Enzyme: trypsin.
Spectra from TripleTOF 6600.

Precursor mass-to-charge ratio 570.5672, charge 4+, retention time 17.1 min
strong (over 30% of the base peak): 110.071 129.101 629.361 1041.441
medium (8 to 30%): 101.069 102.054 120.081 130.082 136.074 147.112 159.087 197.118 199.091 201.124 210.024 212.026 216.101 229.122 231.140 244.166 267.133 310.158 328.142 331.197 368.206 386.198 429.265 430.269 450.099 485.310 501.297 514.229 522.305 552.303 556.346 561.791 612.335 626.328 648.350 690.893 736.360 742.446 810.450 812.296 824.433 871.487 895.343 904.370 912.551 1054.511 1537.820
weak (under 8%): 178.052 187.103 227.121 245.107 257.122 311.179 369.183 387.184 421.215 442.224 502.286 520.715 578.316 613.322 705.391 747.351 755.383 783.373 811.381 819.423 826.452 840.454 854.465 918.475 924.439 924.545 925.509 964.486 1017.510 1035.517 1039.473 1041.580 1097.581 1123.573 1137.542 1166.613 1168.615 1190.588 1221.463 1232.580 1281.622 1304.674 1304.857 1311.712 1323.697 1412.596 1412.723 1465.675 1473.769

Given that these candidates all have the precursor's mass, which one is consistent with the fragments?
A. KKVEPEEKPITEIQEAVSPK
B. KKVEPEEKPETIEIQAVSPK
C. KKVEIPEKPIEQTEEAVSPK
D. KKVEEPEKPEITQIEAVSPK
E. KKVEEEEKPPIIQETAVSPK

The answer is B, KKVEPEEKPETIEIQAVSPK. Matches (b and y ions) = 11 for A, 15 for B, 8 for C, 11 for D and 9 for E.

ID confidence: 99%
Peak labels: {"y1+": 147.112, "y2+": 244.166, "y3+": 331.197, "y4+": 430.269, "y5+": 501.297, "y6+": 629.361, "y7+": 742.446, "y8+": 871.487, "y12+": 1311.712, "b2++": 129.101, "b4+": 485.310, "b7+": 840.454, "b11++": 648.350, "b13+": 1537.820, "b16++": 925.509, "y6-NH3+": 612.335, "y8-NH3+": 854.465, "E immonium": 102.054}